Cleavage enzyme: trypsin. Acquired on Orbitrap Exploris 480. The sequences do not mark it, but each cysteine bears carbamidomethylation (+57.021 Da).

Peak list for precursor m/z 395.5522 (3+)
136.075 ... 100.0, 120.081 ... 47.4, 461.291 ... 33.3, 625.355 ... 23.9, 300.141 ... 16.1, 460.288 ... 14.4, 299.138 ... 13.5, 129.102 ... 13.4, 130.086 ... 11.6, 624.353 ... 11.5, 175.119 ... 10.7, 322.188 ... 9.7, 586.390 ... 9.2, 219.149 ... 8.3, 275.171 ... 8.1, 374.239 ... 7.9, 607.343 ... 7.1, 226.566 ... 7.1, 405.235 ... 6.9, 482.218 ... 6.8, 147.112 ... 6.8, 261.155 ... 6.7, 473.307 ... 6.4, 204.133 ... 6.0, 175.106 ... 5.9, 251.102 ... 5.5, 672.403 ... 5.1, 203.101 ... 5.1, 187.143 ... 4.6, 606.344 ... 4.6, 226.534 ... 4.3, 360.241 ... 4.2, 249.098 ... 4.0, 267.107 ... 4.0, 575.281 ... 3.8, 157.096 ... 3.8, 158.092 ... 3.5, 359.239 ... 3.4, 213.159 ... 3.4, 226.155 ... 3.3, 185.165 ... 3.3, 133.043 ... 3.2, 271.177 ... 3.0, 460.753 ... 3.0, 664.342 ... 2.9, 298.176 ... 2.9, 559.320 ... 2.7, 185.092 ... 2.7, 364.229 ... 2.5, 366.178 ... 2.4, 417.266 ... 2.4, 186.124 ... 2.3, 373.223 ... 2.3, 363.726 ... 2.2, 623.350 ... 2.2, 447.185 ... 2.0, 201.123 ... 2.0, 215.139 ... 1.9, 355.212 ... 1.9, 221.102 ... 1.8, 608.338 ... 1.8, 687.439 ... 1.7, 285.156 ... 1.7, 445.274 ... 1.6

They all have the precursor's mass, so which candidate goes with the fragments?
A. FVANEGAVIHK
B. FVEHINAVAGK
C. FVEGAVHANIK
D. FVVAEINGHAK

FVEHINAVAGK, choice B. Totals of matched b and y ions: 1 for A, 8 for B, 4 for C and 2 for D.

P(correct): 0.99
Marked peaks:
* 120.08 = immonium F
* 129.10 = y1-H2O
* 130.09 = y1-NH3
* 219.15 = a2
* 275.17 = y3
* 374.24 = y4
* 405.24 = y8++
* 147.11 = y1
* 204.13 = y2
* 672.40 = y7
* 460.75 = y9-H2O++
* 559.32 = y6
* 366.18 = internal VEH
* 186.12 = y2-H2O
* 285.16 = internal NAV
* 445.27 = y5